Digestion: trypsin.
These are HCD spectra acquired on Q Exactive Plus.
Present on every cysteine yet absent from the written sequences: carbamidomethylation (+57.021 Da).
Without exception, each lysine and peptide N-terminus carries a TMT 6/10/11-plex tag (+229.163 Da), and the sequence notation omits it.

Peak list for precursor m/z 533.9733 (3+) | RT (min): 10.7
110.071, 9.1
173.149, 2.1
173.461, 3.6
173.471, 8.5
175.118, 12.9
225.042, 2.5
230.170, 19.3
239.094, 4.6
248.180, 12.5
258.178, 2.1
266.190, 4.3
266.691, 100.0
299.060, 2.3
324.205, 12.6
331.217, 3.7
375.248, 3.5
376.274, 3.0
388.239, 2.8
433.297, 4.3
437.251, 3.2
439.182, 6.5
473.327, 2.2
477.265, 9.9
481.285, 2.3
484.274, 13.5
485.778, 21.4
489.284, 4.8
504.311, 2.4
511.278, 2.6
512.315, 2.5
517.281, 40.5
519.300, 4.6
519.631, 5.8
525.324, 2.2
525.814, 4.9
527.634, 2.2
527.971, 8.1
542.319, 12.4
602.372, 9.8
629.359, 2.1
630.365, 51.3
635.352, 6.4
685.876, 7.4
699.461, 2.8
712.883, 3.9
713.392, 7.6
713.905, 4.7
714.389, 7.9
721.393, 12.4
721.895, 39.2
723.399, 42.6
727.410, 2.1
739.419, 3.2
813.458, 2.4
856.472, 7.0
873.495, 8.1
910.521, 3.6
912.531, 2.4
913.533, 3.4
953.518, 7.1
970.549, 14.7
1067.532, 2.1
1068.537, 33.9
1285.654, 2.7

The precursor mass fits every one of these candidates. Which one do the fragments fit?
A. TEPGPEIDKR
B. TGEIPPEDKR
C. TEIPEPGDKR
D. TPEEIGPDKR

Candidate B, TGEIPPEDKR. Counting the matched b and y ions gives 8 for A, 16 for B, 8 for C and 9 for D.

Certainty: 99%
Fragment matches: 266.691 -> y2++, 630.365 -> b4+, 517.281 -> b3+, 1068.537 -> b8+, 485.778 -> y6++, 230.170 -> intact tag, 970.549 -> y6+, 175.118 -> y1+, 324.205 -> y3++, 542.319 -> y7++, 477.265 -> y6-NH3++, 602.372 -> a4+, 873.495 -> y5+, 527.971 -> precursor-H2O+++, 953.518 -> b7+, 856.472 -> y5-NH3+, 439.182 -> internal-PPED, 635.352 -> y9++, 489.284 -> a3+, 331.217 -> b1+, 437.251 -> y5++, 388.239 -> b2+, 258.178 -> y2-NH3++, 727.410 -> b5+